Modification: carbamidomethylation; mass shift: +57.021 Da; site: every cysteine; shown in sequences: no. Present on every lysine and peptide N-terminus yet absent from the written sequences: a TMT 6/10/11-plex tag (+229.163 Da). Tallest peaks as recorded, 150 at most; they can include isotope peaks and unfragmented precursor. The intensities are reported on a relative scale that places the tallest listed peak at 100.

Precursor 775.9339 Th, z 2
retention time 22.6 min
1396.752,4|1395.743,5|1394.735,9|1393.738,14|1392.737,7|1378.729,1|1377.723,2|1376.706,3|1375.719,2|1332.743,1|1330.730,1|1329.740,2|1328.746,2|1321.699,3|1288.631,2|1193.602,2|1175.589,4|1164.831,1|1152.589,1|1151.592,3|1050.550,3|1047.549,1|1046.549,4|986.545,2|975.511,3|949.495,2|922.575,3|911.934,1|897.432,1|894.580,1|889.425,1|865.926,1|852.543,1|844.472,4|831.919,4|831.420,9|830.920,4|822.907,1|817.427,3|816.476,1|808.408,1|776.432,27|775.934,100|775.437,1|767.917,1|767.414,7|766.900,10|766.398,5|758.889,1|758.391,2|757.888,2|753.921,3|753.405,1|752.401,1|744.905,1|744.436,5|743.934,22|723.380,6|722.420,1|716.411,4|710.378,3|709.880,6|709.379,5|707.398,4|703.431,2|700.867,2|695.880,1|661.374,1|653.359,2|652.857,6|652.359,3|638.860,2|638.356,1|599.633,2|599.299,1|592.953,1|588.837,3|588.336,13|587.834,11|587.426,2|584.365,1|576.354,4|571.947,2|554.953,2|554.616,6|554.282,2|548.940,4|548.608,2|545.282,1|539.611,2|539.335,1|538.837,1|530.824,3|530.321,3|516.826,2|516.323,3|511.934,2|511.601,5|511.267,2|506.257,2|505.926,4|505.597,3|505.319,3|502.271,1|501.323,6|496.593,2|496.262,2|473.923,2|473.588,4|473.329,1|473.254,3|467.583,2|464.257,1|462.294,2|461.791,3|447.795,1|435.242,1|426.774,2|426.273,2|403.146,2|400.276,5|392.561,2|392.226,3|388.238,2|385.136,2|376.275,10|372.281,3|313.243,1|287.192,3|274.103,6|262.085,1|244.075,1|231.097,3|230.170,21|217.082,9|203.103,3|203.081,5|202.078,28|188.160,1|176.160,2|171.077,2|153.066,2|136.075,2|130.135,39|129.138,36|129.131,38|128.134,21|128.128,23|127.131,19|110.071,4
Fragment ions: 376.275 y1; 505.319 y2; 576.354 y3; 707.398 y4; 949.495 y6; 1050.550 y7; 1151.592 y8; 287.192 b1; 400.276 b2; 501.323 b3; 716.411 b5; 844.472 b6; 975.511 b7; 1046.549 b8; 1175.589 b9; 584.365 b4-H2O; 372.281 a2; 473.329 a3; 816.476 a6; 767.414 prec-NH3++; 775.934 prec++; 230.170 whole tag; 127.131 reporter ion; 128.128 reporter ion; 128.134 reporter ion; 129.131 reporter ion; 129.138 reporter ion; 130.135 reporter ion; 767.917 prec-NH3++ 13C; 776.432 prec++ 13C; 1047.549 b8 13C; 1152.589 y8 13C
Potential peptides: {"GLTTNQMAEK": "confident"}
Molecular formula: C60[13C]8H117N15[15N]2O21S
Precursor error: -0.5 ppm
Matched intensity: 51%
Backbone bonds with an ion: 9 of 9
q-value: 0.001
Residues whose order the peaks leave open: none

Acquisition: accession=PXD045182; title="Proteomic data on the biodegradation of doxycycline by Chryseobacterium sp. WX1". The sample was sourced from Chryseobacterium sp. P567. Conditions of this sample: strain: WX1; material: cells; time: 24 h; medium: doxycycline degradation medium. The digesting enzyme was trypsin. Fragmentation: HCD; instrument: Orbitrap Exploris 480.